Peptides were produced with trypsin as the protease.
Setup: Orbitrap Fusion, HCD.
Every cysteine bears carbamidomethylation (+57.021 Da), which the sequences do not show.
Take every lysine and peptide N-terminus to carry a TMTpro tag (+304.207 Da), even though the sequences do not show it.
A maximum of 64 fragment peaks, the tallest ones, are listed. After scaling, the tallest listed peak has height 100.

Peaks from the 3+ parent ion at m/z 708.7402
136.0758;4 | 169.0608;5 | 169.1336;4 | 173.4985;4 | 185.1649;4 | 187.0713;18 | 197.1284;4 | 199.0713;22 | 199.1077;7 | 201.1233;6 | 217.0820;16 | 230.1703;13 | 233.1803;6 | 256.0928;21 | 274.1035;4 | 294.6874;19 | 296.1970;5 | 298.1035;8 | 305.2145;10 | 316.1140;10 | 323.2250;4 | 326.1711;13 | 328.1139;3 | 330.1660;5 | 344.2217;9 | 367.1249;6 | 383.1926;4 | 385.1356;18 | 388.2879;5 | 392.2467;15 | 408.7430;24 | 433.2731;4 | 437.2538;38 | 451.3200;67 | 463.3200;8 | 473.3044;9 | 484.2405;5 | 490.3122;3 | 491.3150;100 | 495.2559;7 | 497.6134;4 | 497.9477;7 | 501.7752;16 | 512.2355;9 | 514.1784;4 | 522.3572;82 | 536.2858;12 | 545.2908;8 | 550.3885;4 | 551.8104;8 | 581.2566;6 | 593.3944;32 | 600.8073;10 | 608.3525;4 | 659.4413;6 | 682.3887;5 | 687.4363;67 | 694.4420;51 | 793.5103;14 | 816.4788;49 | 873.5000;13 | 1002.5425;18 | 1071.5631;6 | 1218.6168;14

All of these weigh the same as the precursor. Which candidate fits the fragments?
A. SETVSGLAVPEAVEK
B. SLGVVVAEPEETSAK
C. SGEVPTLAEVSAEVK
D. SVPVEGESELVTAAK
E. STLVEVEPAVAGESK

D: SVPVEGESELVTAAK.

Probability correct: 99%
Fragment annotation:
| m/z | ion |
|---|---|
| 169.0608 | int EG-H2O |
| 169.1336 | int VP-CO |
| 187.0713 | int EG |
| 197.1284 | int VP |
| 199.0713 | int ES-H2O |
| 201.1233 | int VT |
| 217.0820 | int ES |
| 256.0928 | int GES-H2O |
| 274.1035 | int GES |
| 296.1970 | int VPV |
| 298.1035 | int EGE-H2O |
| 305.2145 | cleaved tag |
| 316.1140 | int EGE |
| 326.1711 | int PVE |
| 330.1660 | int SEL |
| 383.1926 | int PVEG |
| 392.2467 | b1 |
| 451.3200 | y1 |
| 463.3200 | a2 |
| 473.3044 | b2-H2O |
| 491.3150 | b2 |
| 512.2355 | int PVEGE |
| 522.3572 | y2 |
| 593.3944 | y3 |
| 659.4413 | a4 |
| 687.4363 | b4 |
| 694.4420 | y4 |
| 793.5103 | y5 |
| 816.4788 | b5 |
| 873.5000 | b6 |
| 1002.5425 | b7 |
| 1071.5631 | b8-H2O |
| 1218.6168 | b9 |